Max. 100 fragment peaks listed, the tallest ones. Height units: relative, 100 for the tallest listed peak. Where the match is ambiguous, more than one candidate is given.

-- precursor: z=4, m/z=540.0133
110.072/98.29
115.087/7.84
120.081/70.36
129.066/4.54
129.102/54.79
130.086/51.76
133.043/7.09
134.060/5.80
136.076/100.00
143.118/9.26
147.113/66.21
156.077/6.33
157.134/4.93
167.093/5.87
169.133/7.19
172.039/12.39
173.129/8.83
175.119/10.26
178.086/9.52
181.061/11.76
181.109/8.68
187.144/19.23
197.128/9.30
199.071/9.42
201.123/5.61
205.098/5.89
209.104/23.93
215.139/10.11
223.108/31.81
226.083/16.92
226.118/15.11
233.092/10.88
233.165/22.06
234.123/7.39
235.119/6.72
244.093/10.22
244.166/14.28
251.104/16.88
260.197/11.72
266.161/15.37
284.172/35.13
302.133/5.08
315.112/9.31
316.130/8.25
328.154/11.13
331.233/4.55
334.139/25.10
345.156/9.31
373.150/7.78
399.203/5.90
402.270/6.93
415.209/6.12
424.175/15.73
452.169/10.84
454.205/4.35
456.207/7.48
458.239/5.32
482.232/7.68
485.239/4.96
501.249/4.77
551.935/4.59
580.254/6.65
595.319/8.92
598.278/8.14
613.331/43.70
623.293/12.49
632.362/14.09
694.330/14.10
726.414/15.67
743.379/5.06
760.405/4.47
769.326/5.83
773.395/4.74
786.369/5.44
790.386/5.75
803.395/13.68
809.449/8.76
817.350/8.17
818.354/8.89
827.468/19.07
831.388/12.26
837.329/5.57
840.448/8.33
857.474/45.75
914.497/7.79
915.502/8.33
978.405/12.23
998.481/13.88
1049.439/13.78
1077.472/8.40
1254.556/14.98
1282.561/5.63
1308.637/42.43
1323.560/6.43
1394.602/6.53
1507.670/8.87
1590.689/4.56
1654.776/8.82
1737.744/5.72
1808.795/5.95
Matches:
1. ENFLHAHPGC(+57.02)HPQTEAAIK [high, 99%]
PTMs: carbamidomethylation on C10
Molecular formula: C94H141N29O28S
Precursor mass error: +0.9 ppm
Explained intensity: 43%
Bonds covered: 10 of 18
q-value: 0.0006
Measured neutral mass: 2156.024 Da
Order not shown by the fragments: E1-N2, F3-L4, H5-H7, P8-H11, P12-Q13
Assignments: 110.072 [immonium H]; 120.081 [immonium F]; 147.113 [y1]; 129.102 [y1-H2O]; 130.086 [y1-NH3]; 857.474 [y8]; 1308.637 [y12]; 226.083 [b2-H2O]; 266.161 [y5^2]; 694.330 [b6-H2O]; 632.362 [y6]; 623.293 [b5-H2O]; 831.388 [b7-H2O]; 260.197 [y2]; 452.169 [int. HPGC(+57.02)]; 244.093 [b2]; 315.112 [int. PGC(+57.02)]; 1507.670 [b13-H2O]; 840.448 [y8-NH3]; 373.150 [b3-H2O]; 456.207 [int. PQTE]; 133.043 [immonium C(cam)]; 402.270 [y4]; 1808.795 [b16-H2O]; 1737.744 [b15-H2O]; 1282.561 [b11-H2O]; 302.133 [int. TEA]; 551.935 [y15^3]; 331.233 [y3]

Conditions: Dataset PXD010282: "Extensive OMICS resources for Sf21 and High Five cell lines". Species in the dataset: Spodoptera frugiperda and Trichoplusia ni. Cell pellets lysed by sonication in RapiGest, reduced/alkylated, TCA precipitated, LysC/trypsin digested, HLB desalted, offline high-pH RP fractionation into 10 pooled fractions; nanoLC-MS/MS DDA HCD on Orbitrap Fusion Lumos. Experimental condition: strain: Sf21; material: cells; extract: tryptic peptides, high pH reversed-phase prefractionated; method: MaxQuant Andromeda peak list, HCD FTMS. Proteins were cut into peptides with trypsin. These are deconvoluted peaks, so an ion of higher charge, the precursor included, can appear at its 1+ m/z.